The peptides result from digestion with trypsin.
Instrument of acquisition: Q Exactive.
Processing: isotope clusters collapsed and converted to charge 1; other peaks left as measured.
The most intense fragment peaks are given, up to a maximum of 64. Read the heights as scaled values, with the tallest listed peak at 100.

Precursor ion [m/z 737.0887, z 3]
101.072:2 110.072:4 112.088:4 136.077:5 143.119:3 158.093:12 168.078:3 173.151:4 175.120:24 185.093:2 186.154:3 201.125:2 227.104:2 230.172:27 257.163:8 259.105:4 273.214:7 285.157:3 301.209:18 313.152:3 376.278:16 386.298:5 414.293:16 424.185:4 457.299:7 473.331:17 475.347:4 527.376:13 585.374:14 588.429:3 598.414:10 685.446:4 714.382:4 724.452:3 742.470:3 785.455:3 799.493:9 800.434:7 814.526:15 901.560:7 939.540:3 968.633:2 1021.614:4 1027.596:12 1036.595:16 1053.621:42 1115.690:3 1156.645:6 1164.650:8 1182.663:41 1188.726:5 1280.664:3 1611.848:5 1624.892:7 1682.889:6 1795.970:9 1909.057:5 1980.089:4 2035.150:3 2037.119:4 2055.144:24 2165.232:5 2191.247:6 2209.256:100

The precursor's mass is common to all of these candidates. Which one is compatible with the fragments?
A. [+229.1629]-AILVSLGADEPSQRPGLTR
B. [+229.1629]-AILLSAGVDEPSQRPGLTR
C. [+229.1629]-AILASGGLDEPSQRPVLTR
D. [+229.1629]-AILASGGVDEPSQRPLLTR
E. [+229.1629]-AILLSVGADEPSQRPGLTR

C. Series b and y, matched ions: 8 for A, 8 for B, 19 for C, 13 for D and 8 for E.

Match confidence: 99%
Marked peaks: 175.120: y1, 585.374: y5, 1053.621: y9, 1182.663: y10, 1611.848: y15, 1682.889: y16, 1795.970: y17, 1909.057: y18, 301.209: b1, 414.293: b2, 527.376: b3, 598.414: b4, 685.446: b5, 742.470: b6, 799.493: b7, 1027.596: b9, 1156.645: b10, 1624.892: b14, 2035.150: b18, 158.093: y1-17, 939.540: y8-17, 1036.595: y9-17, 1164.650: y10-18, 1280.664: y11-17, 724.452: b6-18, 273.214: a1, 386.298: a2, 2209.256: parent, 185.093: int PS, 227.104: int EP, 313.152: int PSQ, 101.072: imm(Q), 112.088: imm(R-17), 230.172: cleaved tag